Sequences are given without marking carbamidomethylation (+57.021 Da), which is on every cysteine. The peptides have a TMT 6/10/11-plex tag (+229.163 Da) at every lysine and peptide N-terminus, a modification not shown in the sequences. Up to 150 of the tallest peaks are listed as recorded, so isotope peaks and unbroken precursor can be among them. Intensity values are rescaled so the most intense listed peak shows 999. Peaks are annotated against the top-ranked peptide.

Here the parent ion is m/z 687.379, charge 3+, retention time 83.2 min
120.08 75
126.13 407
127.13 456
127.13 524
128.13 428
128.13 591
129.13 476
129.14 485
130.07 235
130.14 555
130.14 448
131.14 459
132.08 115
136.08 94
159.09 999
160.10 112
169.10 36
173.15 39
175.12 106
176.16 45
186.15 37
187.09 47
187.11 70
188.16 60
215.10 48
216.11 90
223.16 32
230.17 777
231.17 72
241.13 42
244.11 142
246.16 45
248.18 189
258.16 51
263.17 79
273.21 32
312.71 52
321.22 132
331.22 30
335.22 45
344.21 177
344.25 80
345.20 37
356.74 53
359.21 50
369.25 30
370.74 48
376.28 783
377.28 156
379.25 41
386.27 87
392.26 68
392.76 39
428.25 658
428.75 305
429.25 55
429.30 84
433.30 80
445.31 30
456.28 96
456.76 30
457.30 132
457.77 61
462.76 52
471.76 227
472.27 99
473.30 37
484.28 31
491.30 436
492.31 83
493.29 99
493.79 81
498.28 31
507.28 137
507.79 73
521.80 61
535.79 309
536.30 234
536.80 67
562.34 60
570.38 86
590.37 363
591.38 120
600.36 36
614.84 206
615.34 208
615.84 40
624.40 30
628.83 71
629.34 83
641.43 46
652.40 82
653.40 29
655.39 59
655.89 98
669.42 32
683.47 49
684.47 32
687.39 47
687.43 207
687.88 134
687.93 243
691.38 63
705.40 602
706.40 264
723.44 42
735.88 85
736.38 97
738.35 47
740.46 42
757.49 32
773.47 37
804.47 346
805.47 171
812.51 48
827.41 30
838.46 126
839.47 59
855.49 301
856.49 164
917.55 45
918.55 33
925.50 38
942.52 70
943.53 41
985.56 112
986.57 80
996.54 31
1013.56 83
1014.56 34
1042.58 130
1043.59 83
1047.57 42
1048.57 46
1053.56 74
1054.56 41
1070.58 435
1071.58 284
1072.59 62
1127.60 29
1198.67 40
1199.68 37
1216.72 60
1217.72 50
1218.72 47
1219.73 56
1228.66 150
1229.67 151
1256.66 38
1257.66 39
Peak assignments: 126.13 reporter | 127.13 reporter | 127.13 reporter | 128.13 reporter | 128.13 reporter | 129.13 reporter | 129.14 reporter | 130.14 reporter | 130.14 reporter | 131.14 reporter | 159.09 immonium W | 160.10 immonium W isotope | 187.11 internal VD-CO | 215.10 internal VD | 216.11 internal GW-CO | 230.17 tag ion | 231.17 tag ion isotope | 244.11 internal GW | 246.16 y2++ | 335.22 b4++ | 370.74 b5++ | 376.28 y1 | 377.28 y1 isotope | 386.27 b1 | 428.25 b6++ | 428.75 b6++ isotope | 429.25 b6++ 2nd isotope | 445.31 a2 | 456.28 b2-NH3 | 462.76 b7-H2O++ | 471.76 b7++ | 472.27 b7++ isotope | 473.30 b2 | 491.30 y2 | 492.31 y2 isotope | 498.28 b8-H2O++ | 507.28 b8++ | 507.79 b8++ isotope | 535.79 b9++ | 536.30 b9++ isotope | 536.80 b9++ 2nd isotope | 590.37 y3 | 591.38 y3 isotope | 628.83 b10++ | 629.34 b10++ isotope | 641.43 a4 | 652.40 b4-NH3 | 653.40 b4-NH3 isotope | 669.42 b4 | 687.39 y4-H2O | 705.40 y4 | 706.40 y4 isotope | 723.44 b5-NH3 | 735.88 b12++ | 736.38 b12++ isotope | 740.46 b5 | 804.47 y5 | 805.47 y5 isotope | 838.46 b6-NH3 | 839.47 b6-NH3 isotope | 855.49 b6 | 856.49 b6 isotope | 925.50 b7-NH3 | 942.52 b7 | 943.53 b7 isotope | 985.56 a8 | 986.57 a8 isotope | 996.54 b8-NH3 | 1013.56 b8 | 1014.56 b8 isotope | 1042.58 a9 | 1043.59 a9 isotope | 1047.57 y7 | 1048.57 y7 isotope | 1053.56 b9-NH3 | 1054.56 b9-NH3 isotope | 1070.58 b9 | 1071.58 b9 isotope | 1072.59 b9 2nd isotope | 1228.66 a10 | 1229.67 a10 isotope | 1256.66 b10 | 1257.66 b10 isotope
Suggested sequence: RSPVADSAGWVDVDK 0.99
Modifications: only the fixed ones
Explained intensity: 77%
Bond coverage: 13 of 14
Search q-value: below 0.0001
Measured neutral mass: 2059.115 Da
Probably co-isolated: NIILEEGK/2 at m/z 687.43, with 433.30 y2 | 457.30 b2 | 562.34 y3 | 570.38 b3 | 683.47 b4 | 691.38 y4 | 812.51 b5 | 917.55 y6

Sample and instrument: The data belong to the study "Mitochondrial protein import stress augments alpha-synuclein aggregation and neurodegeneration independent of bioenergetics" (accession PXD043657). Species sampled: Mus musculus. Protein digestion was performed with trypsin. Spectrometer: Orbitrap Fusion Lumos.